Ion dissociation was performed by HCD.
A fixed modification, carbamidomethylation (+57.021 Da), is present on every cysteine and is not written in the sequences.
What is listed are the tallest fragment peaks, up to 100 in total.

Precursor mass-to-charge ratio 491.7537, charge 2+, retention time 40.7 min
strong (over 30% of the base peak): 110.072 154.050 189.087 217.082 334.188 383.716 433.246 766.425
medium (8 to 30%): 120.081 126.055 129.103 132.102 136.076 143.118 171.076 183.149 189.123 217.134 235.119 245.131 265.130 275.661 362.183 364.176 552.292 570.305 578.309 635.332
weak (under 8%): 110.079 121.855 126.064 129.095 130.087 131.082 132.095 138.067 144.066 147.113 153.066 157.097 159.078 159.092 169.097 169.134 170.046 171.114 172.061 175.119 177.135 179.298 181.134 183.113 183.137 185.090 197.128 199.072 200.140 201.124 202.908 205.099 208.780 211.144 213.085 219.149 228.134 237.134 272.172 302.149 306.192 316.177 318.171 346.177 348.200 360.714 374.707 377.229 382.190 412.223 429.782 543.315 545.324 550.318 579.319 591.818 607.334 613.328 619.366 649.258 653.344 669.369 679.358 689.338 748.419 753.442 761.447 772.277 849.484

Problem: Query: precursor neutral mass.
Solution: 981.493 Da; that is (m/z − 1.00728) times 2.

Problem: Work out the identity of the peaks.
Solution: y_1 at 132.102, y_2 at 189.123, y_4 at 433.246, y_5 at 570.305, y_6 at 669.369, y_7 at 766.425, y_7^2+ at 383.716, b_2 at 217.082, y_2-H2O at 171.114, b_2-H2O at 199.072, a_2 at 189.087, int PV-CO at 169.134, int PV at 197.128, int FG at 205.099, int PF-CO at 217.134, int HP at 235.119, int VH at 237.134, int PF at 245.131, int PFG at 302.149, int PVH at 334.188, int HPF at 382.190, int PVHPF at 578.309, int PVHPFG at 635.332, imm. H at 110.072, imm. F at 120.081

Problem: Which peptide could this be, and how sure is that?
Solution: SEPVHPFGL (confidence 0.99)